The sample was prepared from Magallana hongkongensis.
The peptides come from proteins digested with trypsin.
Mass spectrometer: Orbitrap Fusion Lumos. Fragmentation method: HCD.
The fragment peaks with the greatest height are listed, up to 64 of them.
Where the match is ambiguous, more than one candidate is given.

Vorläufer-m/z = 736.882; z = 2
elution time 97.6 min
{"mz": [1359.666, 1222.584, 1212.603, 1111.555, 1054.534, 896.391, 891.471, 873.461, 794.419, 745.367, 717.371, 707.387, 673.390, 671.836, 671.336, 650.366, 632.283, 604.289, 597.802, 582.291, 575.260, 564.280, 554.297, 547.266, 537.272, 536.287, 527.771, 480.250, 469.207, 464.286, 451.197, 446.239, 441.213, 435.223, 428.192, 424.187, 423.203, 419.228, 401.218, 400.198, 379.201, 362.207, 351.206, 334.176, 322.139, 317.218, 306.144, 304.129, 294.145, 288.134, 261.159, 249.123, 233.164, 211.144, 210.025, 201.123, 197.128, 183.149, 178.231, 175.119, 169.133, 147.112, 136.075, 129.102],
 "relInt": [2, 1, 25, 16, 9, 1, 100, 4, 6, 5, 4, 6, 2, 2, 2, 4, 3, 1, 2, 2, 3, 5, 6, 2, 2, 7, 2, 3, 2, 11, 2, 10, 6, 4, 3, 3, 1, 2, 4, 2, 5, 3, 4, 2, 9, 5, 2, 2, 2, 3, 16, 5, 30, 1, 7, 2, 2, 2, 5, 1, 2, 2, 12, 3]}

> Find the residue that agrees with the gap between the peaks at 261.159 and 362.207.
The distance between the peaks is 101.048, which fits the residue mass of threonine (T), 101.048.

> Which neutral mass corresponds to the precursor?
From (m/z − 1.00728) × 2 we get 1471.749 Da.

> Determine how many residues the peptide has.
The peptide has 13 residues.

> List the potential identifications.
{"LFTGYPSGWFGLK": 0.99}

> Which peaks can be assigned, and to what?
y1 at 147.112; y3 at 317.218; y4 at 464.286; y5 at 650.366; y6 at 707.387; y7 at 794.419; y8 at 891.471; y8^2+ at 446.239; y9 at 1054.534; y9^2+ at 527.771; y10 at 1111.555; y11 at 1212.603; y12 at 1359.666; b2 at 261.159; b3 at 362.207; b4 at 419.228; b5 at 582.291; y1-H2O at 129.102; y8-H2O at 873.461; y11-H2O^2+ at 597.802; y12-H2O^2+ at 671.336; b4-H2O at 401.218; b5-H2O at 564.280; a2 at 233.164; a5 at 554.297; internal FT at 249.123; internal FTG-H2O at 288.134; internal TGY-H2O at 304.129; internal FTG at 306.144; internal TGY at 322.139; internal PSGW at 428.192; internal FTGY at 469.207; internal PSGWF at 575.260; internal PSGWFG at 632.283; Imm-Y at 136.075; y12-H2O^2+ 13C at 671.836

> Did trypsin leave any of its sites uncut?
No site was missed.